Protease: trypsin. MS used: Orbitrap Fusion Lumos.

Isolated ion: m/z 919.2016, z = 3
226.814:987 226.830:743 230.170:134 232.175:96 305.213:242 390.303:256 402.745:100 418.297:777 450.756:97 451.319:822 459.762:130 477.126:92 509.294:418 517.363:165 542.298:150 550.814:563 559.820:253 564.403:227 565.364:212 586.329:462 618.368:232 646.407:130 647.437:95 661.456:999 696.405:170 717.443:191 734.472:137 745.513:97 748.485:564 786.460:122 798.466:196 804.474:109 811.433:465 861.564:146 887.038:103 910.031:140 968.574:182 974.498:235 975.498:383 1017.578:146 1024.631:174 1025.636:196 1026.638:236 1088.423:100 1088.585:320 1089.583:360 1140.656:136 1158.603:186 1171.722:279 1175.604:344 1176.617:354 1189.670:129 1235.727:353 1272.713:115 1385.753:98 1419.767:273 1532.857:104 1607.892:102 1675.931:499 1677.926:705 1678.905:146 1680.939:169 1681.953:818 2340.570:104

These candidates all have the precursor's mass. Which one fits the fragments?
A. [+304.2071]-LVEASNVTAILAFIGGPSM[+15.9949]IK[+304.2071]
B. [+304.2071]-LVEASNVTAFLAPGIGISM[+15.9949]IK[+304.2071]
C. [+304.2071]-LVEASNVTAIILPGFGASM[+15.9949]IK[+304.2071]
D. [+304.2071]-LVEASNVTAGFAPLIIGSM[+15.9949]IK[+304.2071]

B

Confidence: 99%
Fragment matches: y1 (451.319); y2 (564.403); y4 (798.466); y6 (968.574); y9 (1235.727); y9++ (618.368); b1 (418.297); b2 (517.363); b3 (646.407); b4 (717.443); b5 (804.474); b7 (1017.578); b9 (1189.670); y3-CH4SO (647.437); y4-CH4SO (734.472); b5-H2O (786.460); a1 (390.303); intact tag (305.213)